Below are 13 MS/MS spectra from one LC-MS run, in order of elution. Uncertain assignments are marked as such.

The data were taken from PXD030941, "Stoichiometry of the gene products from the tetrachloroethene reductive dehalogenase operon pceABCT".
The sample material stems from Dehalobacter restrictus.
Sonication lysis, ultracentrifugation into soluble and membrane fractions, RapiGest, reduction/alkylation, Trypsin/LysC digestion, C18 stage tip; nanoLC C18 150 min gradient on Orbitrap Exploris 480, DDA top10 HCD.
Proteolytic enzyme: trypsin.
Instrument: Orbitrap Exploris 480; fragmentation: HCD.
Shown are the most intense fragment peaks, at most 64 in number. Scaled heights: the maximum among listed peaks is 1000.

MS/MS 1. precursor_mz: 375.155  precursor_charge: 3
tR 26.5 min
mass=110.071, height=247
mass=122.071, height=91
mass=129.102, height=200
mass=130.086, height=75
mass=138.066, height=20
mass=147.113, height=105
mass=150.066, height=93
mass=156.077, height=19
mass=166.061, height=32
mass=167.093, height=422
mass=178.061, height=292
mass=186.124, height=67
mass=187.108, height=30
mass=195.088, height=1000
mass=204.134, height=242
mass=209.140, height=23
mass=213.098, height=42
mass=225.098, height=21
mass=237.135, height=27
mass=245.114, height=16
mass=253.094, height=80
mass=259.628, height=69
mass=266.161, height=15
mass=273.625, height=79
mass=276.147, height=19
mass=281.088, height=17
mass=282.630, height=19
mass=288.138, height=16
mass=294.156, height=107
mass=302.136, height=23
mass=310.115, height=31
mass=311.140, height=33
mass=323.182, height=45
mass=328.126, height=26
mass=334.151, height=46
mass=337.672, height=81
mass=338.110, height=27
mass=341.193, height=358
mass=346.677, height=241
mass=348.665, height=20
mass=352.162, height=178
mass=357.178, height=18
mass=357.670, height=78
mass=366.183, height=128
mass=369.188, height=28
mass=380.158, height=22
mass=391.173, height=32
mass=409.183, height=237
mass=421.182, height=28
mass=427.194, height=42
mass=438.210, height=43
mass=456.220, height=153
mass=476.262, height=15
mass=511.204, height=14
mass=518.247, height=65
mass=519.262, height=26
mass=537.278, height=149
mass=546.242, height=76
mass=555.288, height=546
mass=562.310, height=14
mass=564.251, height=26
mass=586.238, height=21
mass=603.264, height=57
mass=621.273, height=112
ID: ETM(+15.99)SHTDMR (uncertain); else ETMSHTDM(+15.99)R (outside chance)
The peaks do not settle the modification site.
Peak labels for the leading candidate: y3 at 421.182; immonium H at 110.071

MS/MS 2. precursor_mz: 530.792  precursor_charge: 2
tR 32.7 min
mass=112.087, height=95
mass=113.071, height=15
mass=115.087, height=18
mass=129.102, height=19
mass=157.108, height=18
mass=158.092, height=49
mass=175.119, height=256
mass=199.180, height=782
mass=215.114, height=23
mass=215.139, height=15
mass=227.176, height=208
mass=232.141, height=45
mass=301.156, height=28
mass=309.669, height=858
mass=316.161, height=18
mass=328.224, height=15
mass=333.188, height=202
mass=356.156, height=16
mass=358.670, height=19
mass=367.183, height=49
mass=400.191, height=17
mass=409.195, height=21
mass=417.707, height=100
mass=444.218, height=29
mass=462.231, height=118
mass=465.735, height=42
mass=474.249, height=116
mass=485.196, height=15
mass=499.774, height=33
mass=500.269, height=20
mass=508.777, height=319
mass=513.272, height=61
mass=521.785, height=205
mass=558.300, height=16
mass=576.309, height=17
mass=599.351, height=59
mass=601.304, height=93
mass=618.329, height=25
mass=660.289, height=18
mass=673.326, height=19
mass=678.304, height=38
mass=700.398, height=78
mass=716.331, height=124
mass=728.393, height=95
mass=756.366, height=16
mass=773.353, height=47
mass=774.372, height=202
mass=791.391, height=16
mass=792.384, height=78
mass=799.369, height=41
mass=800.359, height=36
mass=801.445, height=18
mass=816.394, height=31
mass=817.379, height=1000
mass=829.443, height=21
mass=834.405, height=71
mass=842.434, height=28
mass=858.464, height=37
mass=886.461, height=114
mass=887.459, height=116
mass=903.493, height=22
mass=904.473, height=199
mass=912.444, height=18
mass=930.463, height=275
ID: IITDRETGR (secure)
Explained intensity: 80% | Bonds covered: 8 of 8 | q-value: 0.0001
Peak labels: y1 at 175.119; y2 at 232.141; y3 at 333.188; y4 at 462.231; y5 at 618.329; y5 2+ at 309.669; y6 2+ at 367.183; y7 at 834.405; y7 2+ at 417.707; y8 2+ at 474.249; b2 at 227.176; b3 at 328.224; b5 at 599.351; b6 at 728.393; b7 at 829.443; b8 at 886.461; y1-H2O at 157.108; y1-NH3 at 158.092; y2-NH3 at 215.114; y3-NH3 at 316.161; y4-H2O at 444.218; y5-NH3 at 601.304; y5-NH3 2+ at 301.156; y6-NH3 at 716.331; y6-NH3 2+ at 358.670; y7-H2O at 816.394; y7-NH3 at 817.379; y7-NH3 2+ at 409.195; y8-NH3 at 930.463; y8-NH3 2+ at 465.735; a2 at 199.180; a6 at 700.398; a7 at 801.445; a8 at 858.464; p-H2O 2+ at 521.785; int IT at 215.139; immonium R-NH3 at 112.087; b8 isotope at 887.459

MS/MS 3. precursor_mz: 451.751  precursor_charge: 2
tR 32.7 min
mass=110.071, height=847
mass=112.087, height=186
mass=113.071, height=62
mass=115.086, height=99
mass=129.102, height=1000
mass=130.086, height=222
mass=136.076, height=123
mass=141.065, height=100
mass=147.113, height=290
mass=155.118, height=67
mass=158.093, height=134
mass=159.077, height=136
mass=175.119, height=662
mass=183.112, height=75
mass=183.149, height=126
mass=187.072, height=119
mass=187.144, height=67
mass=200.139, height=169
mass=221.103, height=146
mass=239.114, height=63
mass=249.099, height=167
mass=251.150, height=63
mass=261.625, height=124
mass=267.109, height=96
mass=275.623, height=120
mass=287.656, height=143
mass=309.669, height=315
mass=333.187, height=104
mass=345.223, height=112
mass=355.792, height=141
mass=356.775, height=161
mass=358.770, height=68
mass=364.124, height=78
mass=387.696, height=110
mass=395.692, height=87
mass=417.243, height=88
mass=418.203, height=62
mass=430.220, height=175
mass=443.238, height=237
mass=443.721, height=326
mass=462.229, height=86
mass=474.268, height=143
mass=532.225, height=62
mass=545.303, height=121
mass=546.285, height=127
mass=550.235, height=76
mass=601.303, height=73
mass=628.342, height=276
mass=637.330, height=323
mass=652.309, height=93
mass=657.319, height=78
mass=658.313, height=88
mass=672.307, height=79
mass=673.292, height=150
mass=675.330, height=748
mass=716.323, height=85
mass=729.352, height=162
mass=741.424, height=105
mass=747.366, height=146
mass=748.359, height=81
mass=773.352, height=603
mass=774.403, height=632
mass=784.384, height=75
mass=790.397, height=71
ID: KVEELER (secure)
Explained intensity: 26% | Bonds covered: 5 of 6 | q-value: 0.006
Peak labels: y1 at 175.119; y3 at 417.243; y4 at 546.285; y5 at 675.330; y6 at 774.403; y6 2+ at 387.696; y1-NH3 at 158.093; y5-H2O at 657.319; y5-NH3 at 658.313; p-NH3 2+ at 443.238; immonium R-NH3 at 112.087

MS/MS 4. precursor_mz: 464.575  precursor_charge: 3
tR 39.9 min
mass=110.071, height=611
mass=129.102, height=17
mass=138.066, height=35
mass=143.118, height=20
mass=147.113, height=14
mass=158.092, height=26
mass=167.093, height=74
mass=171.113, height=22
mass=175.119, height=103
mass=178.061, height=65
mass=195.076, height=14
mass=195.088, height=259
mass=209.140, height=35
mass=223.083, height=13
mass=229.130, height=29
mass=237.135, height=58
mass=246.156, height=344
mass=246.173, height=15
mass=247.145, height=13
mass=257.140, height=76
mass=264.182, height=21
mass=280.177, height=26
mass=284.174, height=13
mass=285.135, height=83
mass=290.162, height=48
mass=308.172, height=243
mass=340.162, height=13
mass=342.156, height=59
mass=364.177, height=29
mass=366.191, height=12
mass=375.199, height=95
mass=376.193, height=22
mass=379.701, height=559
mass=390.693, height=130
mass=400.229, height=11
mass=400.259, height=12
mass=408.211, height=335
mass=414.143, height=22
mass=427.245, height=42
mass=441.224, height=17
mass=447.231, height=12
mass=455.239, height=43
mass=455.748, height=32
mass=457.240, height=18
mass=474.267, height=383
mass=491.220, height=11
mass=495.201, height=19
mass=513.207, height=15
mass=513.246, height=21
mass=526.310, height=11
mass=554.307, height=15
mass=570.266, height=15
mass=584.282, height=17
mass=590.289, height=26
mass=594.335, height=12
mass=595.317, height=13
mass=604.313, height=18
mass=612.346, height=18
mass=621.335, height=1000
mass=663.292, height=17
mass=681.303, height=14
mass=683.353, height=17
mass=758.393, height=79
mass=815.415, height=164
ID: EHM(+15.99)VPAVQSLHK (secure)
Explained intensity: 17% | Bonds covered: 6 of 11 | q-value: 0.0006
Peak labels: y1 at 147.113; y2 at 284.174; y5 at 612.346; b3 at 414.143; b4 at 513.207; b6 at 681.303; b7 2+ at 390.693; y1-H2O at 129.102; y5-H2O at 594.335; y5-NH3 at 595.317; y10-H2O 2+ at 554.307; b4-H2O at 495.201; b6-H2O at 663.292; immonium H at 110.071
Looks chimeric with: IGHFVEAR, charge 2, m/z 464.75; its peaks: b2 at 171.113; y1 at 175.119; y2 at 246.156; b3 at 308.172; y3 at 375.199; b4 at 455.239; y4 at 474.267; y5 at 621.335; b6 at 683.353; y6 at 758.393; y7 at 815.415

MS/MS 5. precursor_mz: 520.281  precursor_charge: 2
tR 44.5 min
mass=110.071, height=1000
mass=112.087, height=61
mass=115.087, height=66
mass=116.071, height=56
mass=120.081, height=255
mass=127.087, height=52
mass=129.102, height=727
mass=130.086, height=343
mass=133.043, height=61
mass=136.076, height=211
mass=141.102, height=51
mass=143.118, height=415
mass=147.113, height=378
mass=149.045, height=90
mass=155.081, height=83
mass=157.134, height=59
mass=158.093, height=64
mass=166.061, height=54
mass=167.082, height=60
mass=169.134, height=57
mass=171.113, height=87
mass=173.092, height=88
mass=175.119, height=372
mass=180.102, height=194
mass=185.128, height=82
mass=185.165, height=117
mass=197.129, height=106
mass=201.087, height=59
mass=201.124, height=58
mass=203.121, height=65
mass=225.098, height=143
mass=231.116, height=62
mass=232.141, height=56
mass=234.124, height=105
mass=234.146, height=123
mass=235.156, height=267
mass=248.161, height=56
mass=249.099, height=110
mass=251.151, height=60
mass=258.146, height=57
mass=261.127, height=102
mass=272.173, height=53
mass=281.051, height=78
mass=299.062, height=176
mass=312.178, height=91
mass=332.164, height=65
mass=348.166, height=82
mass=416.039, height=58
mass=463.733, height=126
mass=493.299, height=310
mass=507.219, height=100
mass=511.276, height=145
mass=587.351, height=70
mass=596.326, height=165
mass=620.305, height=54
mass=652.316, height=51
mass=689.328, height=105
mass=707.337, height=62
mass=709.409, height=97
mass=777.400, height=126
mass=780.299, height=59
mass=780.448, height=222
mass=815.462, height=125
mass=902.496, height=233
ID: HSIDVVVDR (probable)
Explained intensity: 24% | Bonds covered: 4 of 8 | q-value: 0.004
Peak labels: y1 at 175.119; y5 at 587.351; y7 at 815.462; y8 at 902.496; b2 at 225.098; y1-NH3 at 158.093; p-H2O 2+ at 511.276; immonium H at 110.071; immonium R-NH3 at 112.087

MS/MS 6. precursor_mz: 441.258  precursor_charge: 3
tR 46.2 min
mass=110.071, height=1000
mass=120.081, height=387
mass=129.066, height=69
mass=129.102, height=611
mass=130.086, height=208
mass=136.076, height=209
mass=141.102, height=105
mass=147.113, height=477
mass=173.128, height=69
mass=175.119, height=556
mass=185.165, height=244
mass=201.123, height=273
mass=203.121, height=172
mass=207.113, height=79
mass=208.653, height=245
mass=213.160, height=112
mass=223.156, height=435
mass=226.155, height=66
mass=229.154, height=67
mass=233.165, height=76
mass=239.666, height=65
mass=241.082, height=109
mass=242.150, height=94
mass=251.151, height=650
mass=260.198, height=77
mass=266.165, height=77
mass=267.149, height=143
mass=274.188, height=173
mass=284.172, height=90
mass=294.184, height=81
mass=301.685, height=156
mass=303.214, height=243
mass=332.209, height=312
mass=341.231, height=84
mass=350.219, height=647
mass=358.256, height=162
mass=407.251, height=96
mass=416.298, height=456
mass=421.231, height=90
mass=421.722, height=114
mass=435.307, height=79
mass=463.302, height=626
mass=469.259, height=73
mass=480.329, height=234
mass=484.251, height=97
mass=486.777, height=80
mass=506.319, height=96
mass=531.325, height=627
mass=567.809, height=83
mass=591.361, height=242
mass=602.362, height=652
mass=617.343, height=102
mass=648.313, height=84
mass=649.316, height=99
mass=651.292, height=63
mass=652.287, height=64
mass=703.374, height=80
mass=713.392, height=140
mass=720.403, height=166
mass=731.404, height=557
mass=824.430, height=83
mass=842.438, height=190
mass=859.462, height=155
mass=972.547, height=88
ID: unidentified

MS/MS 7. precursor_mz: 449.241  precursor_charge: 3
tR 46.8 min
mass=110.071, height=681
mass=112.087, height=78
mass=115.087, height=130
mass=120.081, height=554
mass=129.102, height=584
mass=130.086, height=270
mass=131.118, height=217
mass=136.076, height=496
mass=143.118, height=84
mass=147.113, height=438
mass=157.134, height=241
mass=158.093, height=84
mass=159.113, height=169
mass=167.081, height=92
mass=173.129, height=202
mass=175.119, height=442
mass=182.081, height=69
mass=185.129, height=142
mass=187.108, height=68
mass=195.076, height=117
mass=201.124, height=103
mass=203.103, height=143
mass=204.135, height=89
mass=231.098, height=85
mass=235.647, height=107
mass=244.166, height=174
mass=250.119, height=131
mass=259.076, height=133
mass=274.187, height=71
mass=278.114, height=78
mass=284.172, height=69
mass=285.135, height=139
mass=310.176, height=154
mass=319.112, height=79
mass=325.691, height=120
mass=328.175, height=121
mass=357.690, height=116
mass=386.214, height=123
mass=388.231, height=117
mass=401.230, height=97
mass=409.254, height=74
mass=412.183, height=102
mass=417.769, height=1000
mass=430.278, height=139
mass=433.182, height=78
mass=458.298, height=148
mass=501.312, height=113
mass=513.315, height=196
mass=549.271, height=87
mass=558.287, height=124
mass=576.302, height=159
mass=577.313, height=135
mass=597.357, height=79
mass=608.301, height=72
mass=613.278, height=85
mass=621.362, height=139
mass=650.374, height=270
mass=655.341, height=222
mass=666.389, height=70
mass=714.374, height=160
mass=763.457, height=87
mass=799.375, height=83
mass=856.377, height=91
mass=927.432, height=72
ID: LQNYIHM(+15.99)GVVR (secure)
Explained intensity: 28% | Bonds covered: 5 of 10 | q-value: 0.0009
Peak labels: y1 at 175.119; y2 at 274.187; y4 at 430.278; y5 at 577.313; y6 at 714.374; y6 2+ at 357.690; y1-NH3 at 158.093; y5-CH4SO at 513.315; y6-CH4SO at 650.374; y6-CH4SO 2+ at 325.691; y7-CH4SO at 763.457; y10-NH3 2+ at 608.301; immonium H at 110.071; immonium R-NH3 at 112.087; immonium Y at 136.076

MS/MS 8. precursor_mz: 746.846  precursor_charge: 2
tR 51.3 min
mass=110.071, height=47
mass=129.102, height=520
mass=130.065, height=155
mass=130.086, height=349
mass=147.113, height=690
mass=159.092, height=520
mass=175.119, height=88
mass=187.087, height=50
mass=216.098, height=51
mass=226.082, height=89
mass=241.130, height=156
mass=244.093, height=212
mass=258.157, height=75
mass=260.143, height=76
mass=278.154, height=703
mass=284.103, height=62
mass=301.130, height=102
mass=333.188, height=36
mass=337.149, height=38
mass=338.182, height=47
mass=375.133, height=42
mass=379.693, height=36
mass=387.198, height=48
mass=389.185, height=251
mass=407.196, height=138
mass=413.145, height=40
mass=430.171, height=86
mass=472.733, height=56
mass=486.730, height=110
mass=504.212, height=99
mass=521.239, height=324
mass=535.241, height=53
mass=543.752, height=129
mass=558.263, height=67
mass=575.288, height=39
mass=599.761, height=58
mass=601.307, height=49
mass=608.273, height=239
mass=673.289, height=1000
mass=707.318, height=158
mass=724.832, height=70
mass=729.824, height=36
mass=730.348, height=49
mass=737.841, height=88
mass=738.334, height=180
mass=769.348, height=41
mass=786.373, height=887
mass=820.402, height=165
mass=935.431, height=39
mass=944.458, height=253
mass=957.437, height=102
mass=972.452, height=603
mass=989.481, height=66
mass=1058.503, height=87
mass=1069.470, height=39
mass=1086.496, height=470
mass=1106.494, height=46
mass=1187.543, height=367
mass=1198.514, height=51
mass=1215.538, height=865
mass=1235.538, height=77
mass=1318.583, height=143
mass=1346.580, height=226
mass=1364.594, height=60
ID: TREGNDLWNEMK (secure)
Explained intensity: 91% | Bonds covered: 9 of 11 | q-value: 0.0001
Peak labels: y1 at 147.113; y2 at 278.154; y3 at 407.196; y4 at 521.239; y5 at 707.318; y6 at 820.402; y7 at 935.431; y9 at 1106.494; y10 at 1235.538; b2 at 258.157; b3 at 387.198; b5 at 558.263; b6 at 673.289; b6 2+ at 337.149; b7 at 786.373; b8 at 972.452; b8 2+ at 486.730; b9 at 1086.496; b9 2+ at 543.752; b10 at 1215.538; b10 2+ at 608.273; b11 at 1346.580; y1-H2O at 129.102; y1-NH3 at 130.086; y2-H2O at 260.143; y3-H2O at 389.185; y4-NH3 at 504.212; b2-NH3 at 241.130; b7-NH3 at 769.348; b9-NH3 at 1069.470; b9-NH3 2+ at 535.241; b10-NH3 at 1198.514; b10-NH3 2+ at 599.761; a8 at 944.458; a9 at 1058.503; a10 at 1187.543; a11 at 1318.583; p-H2O 2+ at 737.841; p-NH3 2+ at 738.334; int NE-CO at 216.098; int NE-H2O at 226.082; int NE at 244.093; int WN at 301.130; int NEM at 375.133; int WNE at 430.171; immonium W at 159.092

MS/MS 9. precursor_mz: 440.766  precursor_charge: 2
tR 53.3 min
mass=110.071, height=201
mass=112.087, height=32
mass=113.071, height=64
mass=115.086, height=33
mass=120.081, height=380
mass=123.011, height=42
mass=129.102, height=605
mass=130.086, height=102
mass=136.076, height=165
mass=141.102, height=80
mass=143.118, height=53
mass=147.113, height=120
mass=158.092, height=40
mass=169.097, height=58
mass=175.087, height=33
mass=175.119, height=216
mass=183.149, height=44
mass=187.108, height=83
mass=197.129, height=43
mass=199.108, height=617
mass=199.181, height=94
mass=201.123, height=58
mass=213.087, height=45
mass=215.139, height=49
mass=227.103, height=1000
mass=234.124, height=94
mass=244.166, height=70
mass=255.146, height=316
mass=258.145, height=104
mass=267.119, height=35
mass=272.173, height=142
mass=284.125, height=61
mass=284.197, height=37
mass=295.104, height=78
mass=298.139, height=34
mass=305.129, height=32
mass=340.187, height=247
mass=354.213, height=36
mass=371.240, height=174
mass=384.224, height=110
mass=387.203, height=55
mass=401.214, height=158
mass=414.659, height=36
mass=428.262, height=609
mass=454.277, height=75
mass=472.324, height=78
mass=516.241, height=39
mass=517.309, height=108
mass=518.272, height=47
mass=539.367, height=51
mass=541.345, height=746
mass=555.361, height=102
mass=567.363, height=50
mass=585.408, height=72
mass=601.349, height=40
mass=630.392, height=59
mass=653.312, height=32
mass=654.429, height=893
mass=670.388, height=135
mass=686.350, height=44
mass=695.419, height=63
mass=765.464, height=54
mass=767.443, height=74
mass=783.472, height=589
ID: IPDAIPVR (probable); else IPDAIVPR (outside chance)
The order of two neighbouring residues is in doubt.
Explained intensity: 10% | Bonds covered: 5 of 7 | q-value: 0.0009
Peak labels for the leading candidate: y1 at 175.119; y3 at 371.240; y5 at 555.361; y6 at 670.388; y7 at 767.443; y7 2+ at 384.224; y1-NH3 at 158.092; y3-NH3 at 354.213; a2 at 183.149; immonium R-NH3 at 112.087

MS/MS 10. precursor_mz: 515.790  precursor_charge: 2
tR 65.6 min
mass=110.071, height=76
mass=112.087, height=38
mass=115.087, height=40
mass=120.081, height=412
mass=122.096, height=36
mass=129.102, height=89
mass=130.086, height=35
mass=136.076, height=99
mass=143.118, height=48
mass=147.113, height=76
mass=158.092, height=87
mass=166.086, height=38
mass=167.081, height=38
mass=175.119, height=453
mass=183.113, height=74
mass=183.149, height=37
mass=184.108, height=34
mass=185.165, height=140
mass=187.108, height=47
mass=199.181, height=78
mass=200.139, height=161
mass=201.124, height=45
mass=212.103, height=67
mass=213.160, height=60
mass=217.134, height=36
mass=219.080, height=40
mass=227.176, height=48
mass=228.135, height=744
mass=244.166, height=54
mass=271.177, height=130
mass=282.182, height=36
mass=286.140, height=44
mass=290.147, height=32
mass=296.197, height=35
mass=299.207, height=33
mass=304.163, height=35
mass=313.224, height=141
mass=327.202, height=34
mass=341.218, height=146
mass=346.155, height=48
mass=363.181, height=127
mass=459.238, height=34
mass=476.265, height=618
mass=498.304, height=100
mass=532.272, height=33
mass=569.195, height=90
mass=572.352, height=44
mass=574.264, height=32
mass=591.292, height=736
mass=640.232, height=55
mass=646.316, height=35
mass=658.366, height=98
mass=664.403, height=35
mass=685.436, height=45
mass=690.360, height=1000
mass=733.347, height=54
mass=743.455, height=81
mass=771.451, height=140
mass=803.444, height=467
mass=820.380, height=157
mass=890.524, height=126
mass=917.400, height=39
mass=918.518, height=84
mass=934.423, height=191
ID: GGLLVDLGMR (secure)
Explained intensity: 62% | Bonds covered: 6 of 9 | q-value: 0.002
Peak labels: y1 at 175.119; y3 at 363.181; y4 at 476.265; y5 at 591.292; y6 at 690.360; y7 at 803.444; b3 at 228.135; b4 at 341.218; y1-NH3 at 158.092; y3-NH3 at 346.155; y4-NH3 at 459.238; y5-NH3 at 574.264; a3 at 200.139; a4 at 313.224; int LV-CO at 185.165; int LL-CO at 199.181; int LV at 213.160; int LL at 227.176; int DLG at 286.140; immonium R-NH3 at 112.087

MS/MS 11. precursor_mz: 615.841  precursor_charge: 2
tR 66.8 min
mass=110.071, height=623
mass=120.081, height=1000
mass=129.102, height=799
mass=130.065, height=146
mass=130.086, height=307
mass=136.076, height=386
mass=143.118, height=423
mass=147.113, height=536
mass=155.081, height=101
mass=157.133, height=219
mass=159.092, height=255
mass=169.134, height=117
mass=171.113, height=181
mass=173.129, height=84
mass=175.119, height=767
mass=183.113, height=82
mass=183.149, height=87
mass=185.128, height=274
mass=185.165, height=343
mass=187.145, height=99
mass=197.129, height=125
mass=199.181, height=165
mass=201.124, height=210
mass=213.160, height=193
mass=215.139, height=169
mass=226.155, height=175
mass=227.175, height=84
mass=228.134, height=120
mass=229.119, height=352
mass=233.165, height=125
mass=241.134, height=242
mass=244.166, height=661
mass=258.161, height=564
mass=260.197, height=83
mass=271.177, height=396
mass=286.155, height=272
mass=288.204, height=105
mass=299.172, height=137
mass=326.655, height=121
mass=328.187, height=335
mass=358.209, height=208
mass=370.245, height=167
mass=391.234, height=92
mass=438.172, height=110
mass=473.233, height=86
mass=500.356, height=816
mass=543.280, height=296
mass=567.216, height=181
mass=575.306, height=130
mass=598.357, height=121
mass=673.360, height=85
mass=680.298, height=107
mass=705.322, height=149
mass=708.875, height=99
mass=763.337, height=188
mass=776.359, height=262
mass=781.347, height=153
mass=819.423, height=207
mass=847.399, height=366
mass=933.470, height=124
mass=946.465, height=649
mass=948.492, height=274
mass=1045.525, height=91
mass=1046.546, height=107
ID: IALNMILDAEK (probable)
Explained intensity: 16% | Bonds covered: 5 of 10 | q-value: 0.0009
Peak labels: y1 at 147.113; y5 at 575.306; y7 at 819.423; y8 at 933.470; y9 at 1046.546; b2 at 185.128; y1-H2O at 129.102; y1-NH3 at 130.086; a2 at 157.133

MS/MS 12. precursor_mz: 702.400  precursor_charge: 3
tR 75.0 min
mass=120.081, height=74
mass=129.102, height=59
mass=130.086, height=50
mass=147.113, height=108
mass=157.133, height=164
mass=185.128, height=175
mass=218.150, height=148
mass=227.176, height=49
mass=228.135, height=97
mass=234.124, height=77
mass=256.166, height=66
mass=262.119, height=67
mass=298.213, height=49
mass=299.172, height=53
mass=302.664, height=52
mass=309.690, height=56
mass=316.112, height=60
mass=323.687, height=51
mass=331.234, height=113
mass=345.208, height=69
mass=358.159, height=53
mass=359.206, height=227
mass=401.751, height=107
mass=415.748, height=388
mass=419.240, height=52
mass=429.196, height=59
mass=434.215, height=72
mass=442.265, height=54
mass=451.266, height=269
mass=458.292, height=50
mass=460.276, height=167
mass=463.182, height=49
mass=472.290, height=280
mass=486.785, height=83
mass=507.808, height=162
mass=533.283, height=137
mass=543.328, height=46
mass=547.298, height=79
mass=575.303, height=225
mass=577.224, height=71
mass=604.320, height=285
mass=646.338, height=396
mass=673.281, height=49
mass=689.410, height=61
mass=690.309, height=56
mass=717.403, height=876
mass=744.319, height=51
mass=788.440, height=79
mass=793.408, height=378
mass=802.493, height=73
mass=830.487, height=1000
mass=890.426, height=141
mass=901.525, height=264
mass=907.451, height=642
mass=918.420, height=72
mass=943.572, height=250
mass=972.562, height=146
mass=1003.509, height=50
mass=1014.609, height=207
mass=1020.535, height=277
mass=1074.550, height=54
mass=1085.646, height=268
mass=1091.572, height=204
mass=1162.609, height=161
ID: IPAHQVAILAALNFADELAK (secure)
Explained intensity: 86% | Bonds covered: 16 of 19 | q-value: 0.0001
Peak labels: y1 at 147.113; y2 at 218.150; y3 at 331.234; y4 at 460.276; y5 at 575.303; y6 at 646.338; y7 at 793.408; y8 at 907.451; y9 at 1020.535; y10 at 1091.572; y11 at 1162.609; b4 at 419.240; b5 at 547.298; b6 2+ at 323.687; b7 at 717.403; b7 2+ at 359.206; b8 at 830.487; b8 2+ at 415.748; b9 at 943.572; b9 2+ at 472.290; b10 at 1014.609; b10 2+ at 507.808; b11 at 1085.646; b11 2+ at 543.328; y1-H2O at 129.102; y1-NH3 at 130.086; y4-H2O at 442.265; y8-NH3 at 890.426; y9-NH3 at 1003.509; y10-NH3 at 1074.550; a7 at 689.410; a8 at 802.493; int AI-CO at 157.133; int AI at 185.128; int IL at 227.176; int QV at 228.135; int NF-CO at 234.124; int LAA at 256.166; int NF at 262.119; int AIL at 298.213; int QVA at 299.172; int ADE at 316.112; int DEL at 358.159; int ADEL at 429.196; int PAHQ at 434.215; int FADE at 463.182; int PAHQV at 533.283; int PAHQVA at 604.320; immonium F at 120.081

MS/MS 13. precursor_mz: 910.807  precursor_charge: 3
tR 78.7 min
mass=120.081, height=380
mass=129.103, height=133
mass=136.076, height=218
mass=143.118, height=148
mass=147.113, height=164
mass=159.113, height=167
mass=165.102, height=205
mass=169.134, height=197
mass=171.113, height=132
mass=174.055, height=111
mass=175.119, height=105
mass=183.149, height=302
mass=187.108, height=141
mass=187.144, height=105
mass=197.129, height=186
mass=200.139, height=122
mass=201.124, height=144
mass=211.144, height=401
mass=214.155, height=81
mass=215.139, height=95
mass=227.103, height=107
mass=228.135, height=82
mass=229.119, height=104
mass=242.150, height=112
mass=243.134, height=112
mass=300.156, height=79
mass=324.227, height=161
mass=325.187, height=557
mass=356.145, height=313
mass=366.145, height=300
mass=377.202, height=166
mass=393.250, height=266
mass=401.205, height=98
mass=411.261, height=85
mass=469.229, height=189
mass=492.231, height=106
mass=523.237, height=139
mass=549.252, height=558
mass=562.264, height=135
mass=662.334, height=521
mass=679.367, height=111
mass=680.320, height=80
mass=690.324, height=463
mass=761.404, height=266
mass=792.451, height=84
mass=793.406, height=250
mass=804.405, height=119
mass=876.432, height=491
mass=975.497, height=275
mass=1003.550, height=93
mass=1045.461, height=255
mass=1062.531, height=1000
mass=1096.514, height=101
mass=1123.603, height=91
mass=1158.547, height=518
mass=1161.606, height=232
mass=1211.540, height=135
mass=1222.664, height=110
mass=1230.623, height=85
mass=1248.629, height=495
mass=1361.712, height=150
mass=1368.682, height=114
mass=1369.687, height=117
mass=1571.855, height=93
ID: IAGIVDGPISAEVIALDYEGMLQEAR (probable)
Explained intensity: 8% | Bonds covered: 7 of 25 | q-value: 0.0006
Peak labels: y1 at 175.119; y7 at 804.405; y9 at 1096.514; y10 at 1211.540; b3 at 242.150; b12 at 1123.603; b13 at 1222.664; a3 at 214.155; immonium Y at 136.076